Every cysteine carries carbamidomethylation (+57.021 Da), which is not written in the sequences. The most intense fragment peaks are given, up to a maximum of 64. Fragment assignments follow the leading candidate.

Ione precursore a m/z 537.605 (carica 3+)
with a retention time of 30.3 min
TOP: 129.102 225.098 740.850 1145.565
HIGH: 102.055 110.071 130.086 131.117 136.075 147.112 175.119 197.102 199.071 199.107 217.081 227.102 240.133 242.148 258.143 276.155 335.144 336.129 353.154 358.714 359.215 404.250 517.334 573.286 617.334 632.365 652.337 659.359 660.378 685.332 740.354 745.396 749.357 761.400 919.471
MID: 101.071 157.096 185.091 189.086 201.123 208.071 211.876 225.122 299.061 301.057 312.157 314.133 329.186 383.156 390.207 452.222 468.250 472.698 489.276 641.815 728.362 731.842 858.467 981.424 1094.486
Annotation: 147.112 = y1; 276.155 = y2; 404.250 = y3; 517.334 = y4; 632.365 = y5; 761.400 = y6; 919.471 = y8; 1145.565 = y10; 573.286 = y10++; 641.815 = y11++; 685.332 = y12++; 749.357 = y13++; 242.148 = b2; 129.102 = y1-H2O; 130.086 = y1-NH3; 258.143 = y2-H2O; 740.354 = y13-H2O++; 740.850 = y13-NH3++; 225.122 = b2-NH3; 312.157 = b3-NH3; 189.086 = internal ES-CO; 197.102 = internal SH-CO; 199.071 = internal ES-H2O; 199.107 = internal PE-CO; 217.081 = internal ES; 225.098 = internal SH; 227.102 = internal PE; 314.133 = internal PES; 335.144 = internal QSH-H2O; 353.154 = internal QSH; 101.071 = imm Q; 102.055 = imm E; 110.071 = imm H
Best match: IQSHPESAEDLKEK
Confidence: confident, 99%
Formula: C68H111N19O26
Calculated mass: 1609.7948 Da
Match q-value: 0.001
Observed mass: 1609.793 Da
Peptide ends: one end was not made by the enzyme

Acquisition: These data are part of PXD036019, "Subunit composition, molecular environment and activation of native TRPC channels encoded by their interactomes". Organisms in this study: Mus musculus and Rattus norvegicus. Conditions of this sample: material: brain plasma membrane-enriched fraction; genotype: TRPC1 knockout; treatment: affinity purification with anti-TRPC1 antibodies (1A+1B); extract: solubilised in ComplexioLyte CL-91. The peptides result from digestion with trypsin.